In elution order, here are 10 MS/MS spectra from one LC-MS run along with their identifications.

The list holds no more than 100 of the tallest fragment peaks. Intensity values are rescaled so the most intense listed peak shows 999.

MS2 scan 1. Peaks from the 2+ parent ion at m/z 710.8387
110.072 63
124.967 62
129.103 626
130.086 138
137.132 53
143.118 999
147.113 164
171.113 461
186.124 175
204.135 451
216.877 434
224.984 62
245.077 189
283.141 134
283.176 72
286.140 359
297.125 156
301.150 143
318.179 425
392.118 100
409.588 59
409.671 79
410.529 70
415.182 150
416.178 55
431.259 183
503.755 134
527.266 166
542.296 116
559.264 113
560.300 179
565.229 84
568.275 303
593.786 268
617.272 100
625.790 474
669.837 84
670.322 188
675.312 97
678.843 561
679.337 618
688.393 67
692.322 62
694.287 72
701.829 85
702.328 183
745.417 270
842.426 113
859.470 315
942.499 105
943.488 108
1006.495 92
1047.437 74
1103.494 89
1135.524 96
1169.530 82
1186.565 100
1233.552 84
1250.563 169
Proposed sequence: AVDEM[Oxidation]NGKELNGK
P(correct): 0.99
Molecular formula: C57H97N17O23S; Cleavages seen: 12 of 12; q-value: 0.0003; Stretches of unproven order: none
Marked peaks:
a2 143.118
y1-H2O 129.103
p-CH4SO 2+ 678.843
y11 2+ 625.790
b2 171.113
y2 204.135
y3 318.179
b3 286.140
y8 859.470
y10 2+ 568.275
y7 745.417
y11-CH4SO 2+ 593.786
DE internal 245.077
p-NH3 2+ 702.328
y4 431.259
y5 560.300
y2-H2O 186.124
y11 1250.563
y1 147.113
b4 415.182
y3-NH3 301.150
y1-NH3 130.086
y9 2+ 503.755
y5-H2O 542.296
y10-H2O 2+ 559.264
y8-NH3 842.426
y9-CH4SO 942.499
y11-NH3 2+ 617.272
y11-CH4SO 1186.565
y12 2+ 675.312
y10 1135.524
y9 1006.495
b10 1103.494
p-H2O 2+ 701.829
y11-NH3 1233.552
y6 688.393

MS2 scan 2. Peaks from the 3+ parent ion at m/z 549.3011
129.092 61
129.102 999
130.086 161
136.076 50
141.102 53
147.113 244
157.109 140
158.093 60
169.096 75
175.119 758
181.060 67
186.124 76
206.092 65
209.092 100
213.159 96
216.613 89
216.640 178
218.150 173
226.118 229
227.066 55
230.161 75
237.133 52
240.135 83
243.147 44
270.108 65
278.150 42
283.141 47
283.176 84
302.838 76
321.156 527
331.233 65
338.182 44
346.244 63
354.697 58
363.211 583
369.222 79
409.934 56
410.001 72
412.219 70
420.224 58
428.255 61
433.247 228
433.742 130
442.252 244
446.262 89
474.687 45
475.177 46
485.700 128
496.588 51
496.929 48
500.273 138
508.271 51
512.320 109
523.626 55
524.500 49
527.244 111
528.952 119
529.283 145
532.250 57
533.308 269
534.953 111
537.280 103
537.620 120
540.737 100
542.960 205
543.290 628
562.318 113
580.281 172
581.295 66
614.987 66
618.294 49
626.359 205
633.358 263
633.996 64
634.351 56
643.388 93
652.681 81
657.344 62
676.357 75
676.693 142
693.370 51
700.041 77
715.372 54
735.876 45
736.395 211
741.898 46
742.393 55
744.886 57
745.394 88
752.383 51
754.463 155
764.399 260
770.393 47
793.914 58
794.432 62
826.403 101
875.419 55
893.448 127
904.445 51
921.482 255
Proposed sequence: RPNPDILDHERKR
P(correct): 0.98
Molecular formula: C69H116N26O21; Cleavages seen: 6 of 12; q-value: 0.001; Stretches of unproven order: P2-D5, L7-D8, H9-E10, R11-K12
Marked peaks:
y1 175.119
p-H2O 3+ 543.290
y5 2+ 363.211
b8 921.482
b12 2+ 736.395
b5 580.281
y1-H2O 157.109
y12 2+ 745.394
y3 2+ 230.161
y6-NH3 2+ 412.219
y1-NH3 158.093
y5-NH3 2+ 354.697
b2-NH3 237.133
b8-NH3 904.445
b6 693.370
b6-H2O 2+ 338.182

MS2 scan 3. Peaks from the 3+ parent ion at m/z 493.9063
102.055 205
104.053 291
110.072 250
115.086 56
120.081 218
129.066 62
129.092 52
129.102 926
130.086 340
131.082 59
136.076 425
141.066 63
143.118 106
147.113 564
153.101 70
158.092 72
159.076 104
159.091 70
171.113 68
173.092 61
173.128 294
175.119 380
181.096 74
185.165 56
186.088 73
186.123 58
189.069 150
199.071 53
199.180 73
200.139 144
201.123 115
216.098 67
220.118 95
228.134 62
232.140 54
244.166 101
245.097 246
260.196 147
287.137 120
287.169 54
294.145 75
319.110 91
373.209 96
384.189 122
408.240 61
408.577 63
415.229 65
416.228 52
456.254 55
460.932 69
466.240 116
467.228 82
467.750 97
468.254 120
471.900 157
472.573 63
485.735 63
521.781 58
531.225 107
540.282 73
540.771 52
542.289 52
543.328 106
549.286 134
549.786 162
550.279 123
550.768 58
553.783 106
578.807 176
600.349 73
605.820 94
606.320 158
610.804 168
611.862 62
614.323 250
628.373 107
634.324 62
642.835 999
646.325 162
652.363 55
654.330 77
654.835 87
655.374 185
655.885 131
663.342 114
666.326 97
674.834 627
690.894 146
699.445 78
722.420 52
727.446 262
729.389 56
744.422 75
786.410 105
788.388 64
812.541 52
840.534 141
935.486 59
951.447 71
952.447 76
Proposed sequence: MGANSLERM[Oxidation]GLER
P(correct): 0.90
Molecular formula: C58H102N20O21S2; Cleavages seen: 5 of 12; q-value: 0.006; Stretches of unproven order: S5-E12
Marked peaks:
y12-CH4SO 2+ 642.835
y12 2+ 674.834
y1 175.119
M immonium 104.053
y11-CH4SO 2+ 614.323
E immonium 102.055
y10-CH4SO 2+ 578.807
y10 2+ 610.804
y11 2+ 646.325
b2 189.069
y2-NH3 287.137
y9 2+ 553.783
y12-NH3 2+ 666.326
y1-NH3 158.092
p-CH4SO 3+ 472.573
y9-CH4SO 2+ 521.781
y4-H2O 456.254

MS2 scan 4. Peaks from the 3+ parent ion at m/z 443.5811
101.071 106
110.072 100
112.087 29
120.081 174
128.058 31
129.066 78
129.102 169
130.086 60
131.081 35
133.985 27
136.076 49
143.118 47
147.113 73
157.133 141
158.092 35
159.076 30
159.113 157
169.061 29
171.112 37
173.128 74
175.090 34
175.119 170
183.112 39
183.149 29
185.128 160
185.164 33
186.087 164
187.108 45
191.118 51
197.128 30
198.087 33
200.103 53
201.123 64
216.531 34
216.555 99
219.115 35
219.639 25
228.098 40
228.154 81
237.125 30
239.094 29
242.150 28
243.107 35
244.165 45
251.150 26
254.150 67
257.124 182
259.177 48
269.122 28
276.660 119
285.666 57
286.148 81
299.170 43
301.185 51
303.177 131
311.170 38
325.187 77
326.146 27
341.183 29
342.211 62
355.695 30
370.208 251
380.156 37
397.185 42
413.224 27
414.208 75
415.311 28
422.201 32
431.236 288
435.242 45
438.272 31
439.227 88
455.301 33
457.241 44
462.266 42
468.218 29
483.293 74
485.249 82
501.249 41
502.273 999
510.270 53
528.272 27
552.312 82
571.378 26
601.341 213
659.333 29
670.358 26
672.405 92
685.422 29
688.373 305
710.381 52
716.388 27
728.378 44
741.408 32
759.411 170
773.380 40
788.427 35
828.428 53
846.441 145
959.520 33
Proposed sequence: IAGQISASVAQQR
P(correct): 0.99
Molecular formula: C55H97N19O19; Cleavages seen: 11 of 12; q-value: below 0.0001; Stretches of unproven order: I1-A2
Marked peaks:
y4 502.273
y6 688.373
y3 431.236
b4 370.208
y5 601.341
QQ internal 257.124
y1 175.119
y7 759.411
GQ internal 186.087
b2 185.128
SV-CO internal 159.113
y8 846.441
a2 157.133
y2 303.177
Q immonium 101.071
b6-H2O 552.312
y4-NH3 485.249
y2-NH3 286.148
AG internal 129.066
y3-NH3 414.208
b5 483.293
IS-CO internal 173.128
IS internal 201.123
a4 342.211
y8-H2O 828.428
AQ internal 200.103
b8-H2O 710.381
VA-CO internal 143.118
SV internal 187.108
GQI internal 299.170
IS-H2O internal 183.112
VA internal 171.112
SA-CO internal 131.081
y1-NH3 158.092
a5 455.301
y9 959.520
SA internal 159.076
R-NH3 immonium 112.087
b3 242.150
y3-H2O 413.224
y6-H2O 670.358

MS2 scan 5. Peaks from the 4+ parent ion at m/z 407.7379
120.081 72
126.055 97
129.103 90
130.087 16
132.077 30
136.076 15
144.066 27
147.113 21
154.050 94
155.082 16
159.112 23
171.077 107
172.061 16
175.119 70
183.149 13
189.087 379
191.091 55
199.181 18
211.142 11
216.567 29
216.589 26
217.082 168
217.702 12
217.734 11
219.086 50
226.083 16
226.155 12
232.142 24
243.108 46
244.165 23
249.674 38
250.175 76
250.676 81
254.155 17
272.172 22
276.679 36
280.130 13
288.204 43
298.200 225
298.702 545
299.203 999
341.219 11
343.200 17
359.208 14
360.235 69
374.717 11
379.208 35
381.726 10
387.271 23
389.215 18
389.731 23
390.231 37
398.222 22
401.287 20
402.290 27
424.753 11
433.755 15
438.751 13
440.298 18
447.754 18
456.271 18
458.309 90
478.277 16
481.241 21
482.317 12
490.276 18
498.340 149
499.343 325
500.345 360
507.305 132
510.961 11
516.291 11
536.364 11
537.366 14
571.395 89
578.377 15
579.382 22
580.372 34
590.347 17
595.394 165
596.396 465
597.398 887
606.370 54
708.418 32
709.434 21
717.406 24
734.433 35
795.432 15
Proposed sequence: PSKGPLQSVQVFGRK
P(correct): 0.90
Molecular formula: C73H122N22O20; Cleavages seen: 7 of 14; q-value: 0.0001; Stretches of unproven order: S2-S8, G13-R14
Marked peaks:
y4 507.305
y1-H2O 129.103
F immonium 120.081
y3 360.235
y5 606.370
y6 734.433
y6-NH3 717.406
b8 2+ 398.222
y1 147.113
b8-H2O 2+ 389.215
b9 2+ 447.754
y4-NH3 490.276
y4 2+ 254.155
y1-NH3 130.087
b8 795.432
y6-NH3 2+ 359.208
b9-H2O 2+ 438.751
y14 3+ 510.961
y9-NH3 2+ 516.291

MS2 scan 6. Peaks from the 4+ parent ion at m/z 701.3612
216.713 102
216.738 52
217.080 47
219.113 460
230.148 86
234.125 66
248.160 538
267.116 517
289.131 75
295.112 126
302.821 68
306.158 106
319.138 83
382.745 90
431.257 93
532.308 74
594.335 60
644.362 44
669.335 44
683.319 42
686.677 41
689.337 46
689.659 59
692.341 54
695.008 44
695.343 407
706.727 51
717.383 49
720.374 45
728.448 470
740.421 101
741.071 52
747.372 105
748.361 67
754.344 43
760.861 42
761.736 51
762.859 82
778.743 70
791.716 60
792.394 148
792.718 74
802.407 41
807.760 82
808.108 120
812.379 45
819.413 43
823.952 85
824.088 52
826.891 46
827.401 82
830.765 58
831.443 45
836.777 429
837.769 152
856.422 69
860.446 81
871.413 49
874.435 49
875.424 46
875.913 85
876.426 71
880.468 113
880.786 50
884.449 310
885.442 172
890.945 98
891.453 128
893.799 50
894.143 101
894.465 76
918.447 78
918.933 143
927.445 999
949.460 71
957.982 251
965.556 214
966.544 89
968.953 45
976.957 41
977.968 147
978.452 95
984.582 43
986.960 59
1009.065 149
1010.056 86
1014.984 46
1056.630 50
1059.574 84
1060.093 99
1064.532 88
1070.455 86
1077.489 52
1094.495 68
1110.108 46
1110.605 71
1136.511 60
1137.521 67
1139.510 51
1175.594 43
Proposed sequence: YMSSDTTSPELREHLAQKPVFLPR
P(correct): 0.90
Molecular formula: C124H196N34O38S; Cleavages seen: 10 of 23; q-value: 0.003; Stretches of unproven order: P9-A16, Q17-K18, P19-R24
Marked peaks:
a2 267.116
y6 728.448
y22 3+ 836.777
y16 2+ 965.556
y17 2+ 1009.065
b2 295.112
y23 3+ 880.468
y19 3+ 740.421
y18 2+ 1059.574
y21 3+ 807.760
y19 2+ iso1 1110.605
y20 3+ 778.743
b18 3+ 692.341
y18 3+ 706.727
y19 2+ 1110.108
y8 984.582

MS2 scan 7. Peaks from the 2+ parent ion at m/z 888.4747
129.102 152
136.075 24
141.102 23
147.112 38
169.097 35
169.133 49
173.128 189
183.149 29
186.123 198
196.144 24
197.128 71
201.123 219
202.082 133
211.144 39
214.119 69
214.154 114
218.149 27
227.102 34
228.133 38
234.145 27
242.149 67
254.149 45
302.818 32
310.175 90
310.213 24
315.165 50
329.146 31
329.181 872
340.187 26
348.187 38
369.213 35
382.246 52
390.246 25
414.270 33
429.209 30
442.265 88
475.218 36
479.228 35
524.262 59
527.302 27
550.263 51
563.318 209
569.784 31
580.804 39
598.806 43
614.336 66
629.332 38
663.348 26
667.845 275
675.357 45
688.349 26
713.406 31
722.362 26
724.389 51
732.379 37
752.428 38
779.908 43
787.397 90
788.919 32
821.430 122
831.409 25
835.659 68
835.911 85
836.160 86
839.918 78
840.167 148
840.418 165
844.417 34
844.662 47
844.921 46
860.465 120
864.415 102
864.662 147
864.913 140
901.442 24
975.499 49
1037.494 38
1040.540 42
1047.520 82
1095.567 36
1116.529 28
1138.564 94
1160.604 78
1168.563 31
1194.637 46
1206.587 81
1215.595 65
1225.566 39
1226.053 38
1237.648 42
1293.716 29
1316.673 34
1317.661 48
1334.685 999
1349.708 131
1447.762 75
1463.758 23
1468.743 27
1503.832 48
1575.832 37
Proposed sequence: TVQIPVYDFVSHSRK
P(correct): 0.99
Molecular formula: C81H126N22O23; Cleavages seen: 11 of 14; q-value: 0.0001; Stretches of unproven order: T1-V2, P5-V6, S13-R14
Marked peaks:
y11 1334.685
b3 329.181
y11 2+ 667.845
b2 201.123
a2 173.128
y1-H2O 129.102
y7 860.465
QI-CO internal 214.154
y9 1138.564
b4 442.265
y12 1447.762
PV internal 197.128
QI internal 242.149
y5 614.336
y12 2+ 724.389
y8 975.499
PV-CO internal 169.133
y11-NH3 1317.661
y13-NH3 2+ 779.908
IP internal 211.144
VQ internal 228.133
y1 147.112
y13 1575.832
PVYD internal 475.218
y11-H2O 1316.673
a4 414.270
y9 2+ 569.784
y6 713.406
IP-CO internal 183.149
y4 527.302
y3 390.246
Y immonium 136.075
IPV internal 310.213

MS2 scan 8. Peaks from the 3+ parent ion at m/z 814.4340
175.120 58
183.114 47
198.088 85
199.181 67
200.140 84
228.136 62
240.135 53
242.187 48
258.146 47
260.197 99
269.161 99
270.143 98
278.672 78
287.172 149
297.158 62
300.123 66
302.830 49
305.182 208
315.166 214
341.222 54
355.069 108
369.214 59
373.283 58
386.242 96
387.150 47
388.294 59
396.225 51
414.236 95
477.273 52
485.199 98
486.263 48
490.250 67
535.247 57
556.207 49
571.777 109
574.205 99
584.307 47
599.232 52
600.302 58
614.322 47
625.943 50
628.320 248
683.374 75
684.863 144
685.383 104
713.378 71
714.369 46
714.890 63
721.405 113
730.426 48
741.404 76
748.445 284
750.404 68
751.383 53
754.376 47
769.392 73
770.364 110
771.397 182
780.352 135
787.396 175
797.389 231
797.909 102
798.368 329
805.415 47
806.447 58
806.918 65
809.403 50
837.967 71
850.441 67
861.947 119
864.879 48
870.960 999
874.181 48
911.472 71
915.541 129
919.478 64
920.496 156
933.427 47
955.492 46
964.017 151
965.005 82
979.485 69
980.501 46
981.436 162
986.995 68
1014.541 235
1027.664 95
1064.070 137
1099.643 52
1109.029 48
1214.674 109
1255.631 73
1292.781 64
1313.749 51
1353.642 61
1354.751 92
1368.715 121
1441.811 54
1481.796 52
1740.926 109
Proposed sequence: GTGVVTSVPSDSPDDLAALRDLKK
P(correct): 0.90
Molecular formula: C104H177N29O38; Cleavages seen: 9 of 23; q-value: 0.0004; Stretches of unproven order: G1-V4, P9-D11, P13-D15, L16-D21, L22-K24
Marked peaks:
y16 2+ 870.960
y19 2+ 1014.541
b4 315.166
y17 2+ 920.496
y18 2+ 964.017
a4 287.172
y20 2+ 1064.070
y16-H2O 2+ 861.947
y13 2+ 721.405
y16 1740.926
a5 386.242
y9 1027.664
b5 414.236
y12 1354.751
b3-H2O 198.088
b8-H2O 683.374
b4-H2O 297.158
y3 388.294
y13 1441.811
TGV-H2O internal 240.135
PSDSPD internal 599.232
b5-H2O 396.225
PSDS internal 387.150
b7-H2O 584.307
TGV internal 258.146
y18-NH3 2+ 955.492

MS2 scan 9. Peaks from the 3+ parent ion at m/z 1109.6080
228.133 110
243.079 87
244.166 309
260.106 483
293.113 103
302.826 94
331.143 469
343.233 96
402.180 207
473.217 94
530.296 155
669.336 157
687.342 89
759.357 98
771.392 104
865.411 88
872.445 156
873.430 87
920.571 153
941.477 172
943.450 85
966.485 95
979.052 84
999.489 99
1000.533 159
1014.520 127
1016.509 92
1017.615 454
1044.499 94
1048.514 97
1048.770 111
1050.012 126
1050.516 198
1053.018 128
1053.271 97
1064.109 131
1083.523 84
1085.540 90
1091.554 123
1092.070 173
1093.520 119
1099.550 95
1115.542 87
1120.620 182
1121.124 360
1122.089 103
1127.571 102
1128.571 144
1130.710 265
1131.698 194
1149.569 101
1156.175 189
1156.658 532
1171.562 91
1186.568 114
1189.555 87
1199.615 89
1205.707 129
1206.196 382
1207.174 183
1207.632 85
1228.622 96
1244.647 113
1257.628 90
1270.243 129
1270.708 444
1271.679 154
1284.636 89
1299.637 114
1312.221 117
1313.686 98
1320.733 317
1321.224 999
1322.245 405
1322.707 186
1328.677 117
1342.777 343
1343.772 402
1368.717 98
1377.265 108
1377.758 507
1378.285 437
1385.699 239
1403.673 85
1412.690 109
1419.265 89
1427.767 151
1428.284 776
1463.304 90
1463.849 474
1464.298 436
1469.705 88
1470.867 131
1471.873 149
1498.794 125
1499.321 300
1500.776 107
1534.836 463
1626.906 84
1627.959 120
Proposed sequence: MQAAATLTEVANGIESLGVKPDLPPPPSKAPVK
P(correct): 0.90
Molecular formula: C148H248N38O46S; Cleavages seen: 15 of 32; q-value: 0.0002; Stretches of unproven order: M1-Q2, T8-E9, N12-V19, P21-D22, P25-A30, P31-K33
Marked peaks:
b2 260.106
b3 331.143
y10 1017.615
y13 iso1 1343.772
y22 2+ iso1 1121.124
y13 1342.777
y26 2+ 1320.733
y11 1130.710
b4 402.180
y23 2+ 1156.175
y22 2+ 1120.620
b7-H2O 669.336
y9 920.571
y14 iso1 1471.873
y14 1470.867
y24 2+ 1205.707
y26-NH3 2+ 1312.221
y27 2+ 1377.265
b10-NH3 999.489
y3 343.233
b5 473.217
b10 1016.509
y29 2+ 1463.304
y28-NH3 2+ 1419.265
b7 687.342
b2-NH3 243.079

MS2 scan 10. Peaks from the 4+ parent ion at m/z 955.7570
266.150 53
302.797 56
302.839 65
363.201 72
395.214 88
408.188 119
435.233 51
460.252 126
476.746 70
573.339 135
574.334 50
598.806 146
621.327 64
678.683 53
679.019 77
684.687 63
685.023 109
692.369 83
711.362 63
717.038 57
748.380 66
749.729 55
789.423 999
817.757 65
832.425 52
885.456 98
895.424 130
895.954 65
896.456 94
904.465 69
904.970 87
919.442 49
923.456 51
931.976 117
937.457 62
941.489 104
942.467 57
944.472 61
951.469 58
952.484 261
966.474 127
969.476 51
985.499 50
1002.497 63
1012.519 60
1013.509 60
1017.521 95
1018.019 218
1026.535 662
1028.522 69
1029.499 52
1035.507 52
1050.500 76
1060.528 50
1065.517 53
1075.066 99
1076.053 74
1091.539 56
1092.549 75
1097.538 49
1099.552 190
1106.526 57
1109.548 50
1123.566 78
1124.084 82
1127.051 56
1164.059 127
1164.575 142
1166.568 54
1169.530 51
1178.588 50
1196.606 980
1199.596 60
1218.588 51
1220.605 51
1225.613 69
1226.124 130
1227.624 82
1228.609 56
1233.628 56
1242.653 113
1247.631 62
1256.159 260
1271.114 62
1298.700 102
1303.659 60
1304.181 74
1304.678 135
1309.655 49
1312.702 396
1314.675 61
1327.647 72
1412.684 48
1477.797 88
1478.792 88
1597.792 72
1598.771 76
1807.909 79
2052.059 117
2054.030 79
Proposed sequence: QSILEGLSFSRQNHPLPFPPPPALPFYPASVYPR
P(correct): 0.90
Molecular formula: C182H267N45O46; Cleavages seen: 13 of 33; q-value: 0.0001; Stretches of unproven order: Q1-H14, P15-L16, P17-F18, P22-A23, S30-V31, Y32-R34
Marked peaks:
y7 789.423
y10 1196.606
b18 2+ 1026.535
b24 2+ 1312.702
y8 952.484
b23 2+ 1256.159
b18-NH3 2+ 1018.019
y9 1099.552
y10 2+ 598.806
PPPPAL internal 573.339
b24-NH3 2+ iso1 1304.678
PPPPA internal 460.252
PFY internal 408.188
b18 2052.059
b18 3+ iso1 685.023
b19 2+ 1075.066
b18-H2O 2+ 1017.521
b16-NH3 2+ iso1 896.456
y13 iso1 1478.792
y13 1477.797
y7 2+ 395.214
b16 2+ iso1 904.970
y6 692.369
b16 1807.909
b24-NH3 2+ 1304.181
PPPA internal 363.201
b14 1597.792
y8 2+ 476.746
b16 2+ 904.465
b16-NH3 2+ 895.954
y5 621.327
b18 3+ 684.687
b23-NH3 2+ 1247.631
b17-NH3 2+ 944.472
b19 3+ 717.038
PPA internal 266.150
y3 435.233
y10-H2O 1178.588

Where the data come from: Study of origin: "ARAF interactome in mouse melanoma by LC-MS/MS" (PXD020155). Organism: Mus musculus. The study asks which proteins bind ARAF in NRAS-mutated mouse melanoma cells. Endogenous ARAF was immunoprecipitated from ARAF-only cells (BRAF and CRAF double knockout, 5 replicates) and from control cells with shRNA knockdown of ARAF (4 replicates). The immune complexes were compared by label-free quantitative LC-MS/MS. Experimental condition: strain: NRAS-mutated mouse melanoma cells; material: cultured melanoma cells; medium: HAM F-12 with 10% fetal bovine serum; extract: anti-ARAF immunoprecipitation, on-bead tryptic digest. Enzyme used for proteolysis: trypsin. Instrument: Q Exactive HF-X, HCD.